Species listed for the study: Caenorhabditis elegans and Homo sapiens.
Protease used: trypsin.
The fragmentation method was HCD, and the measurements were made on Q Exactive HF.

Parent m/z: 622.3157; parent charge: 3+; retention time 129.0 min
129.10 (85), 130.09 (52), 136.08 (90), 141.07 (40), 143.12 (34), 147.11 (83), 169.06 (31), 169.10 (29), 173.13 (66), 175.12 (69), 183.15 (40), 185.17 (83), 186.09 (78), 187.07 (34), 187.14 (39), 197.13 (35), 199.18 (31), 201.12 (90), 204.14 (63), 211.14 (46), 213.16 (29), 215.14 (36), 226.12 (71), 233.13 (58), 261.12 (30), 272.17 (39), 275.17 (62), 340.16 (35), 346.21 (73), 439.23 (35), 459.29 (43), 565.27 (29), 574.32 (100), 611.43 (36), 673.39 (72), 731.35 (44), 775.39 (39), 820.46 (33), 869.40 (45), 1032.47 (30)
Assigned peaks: 147.11 (y1+ +K), 204.14 (y2+ +G), 275.17 (y3+ +A), 346.21 (y4+ +A), 459.29 (y5+ +I), 574.32 (y6+ +D), 673.39 (y7+ +V), 820.46 (y8+ +F), 186.09 (b2+ +AN), 129.10 (y1-H2O+), 130.09 (y1-NH3+), 169.06 (b2-NH3+), 340.16 (b4-H2O+), 439.23 (b5-H2O+)
Peptide call: ANATVTVADSDFVDIAAGK
Reliability: very strong
Mods: none
Formula: C80H129N21O30
Precursor mass error: +2.1 ppm
Matched intensity: 41%
Bonds covered: 9 of 18
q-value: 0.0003
Protein match: SCP2 domain-containing protein (dhs-28, Q21481)
Species: Caenorhabditis elegans
Residues the ladder does not order: A1-N2, A3-D11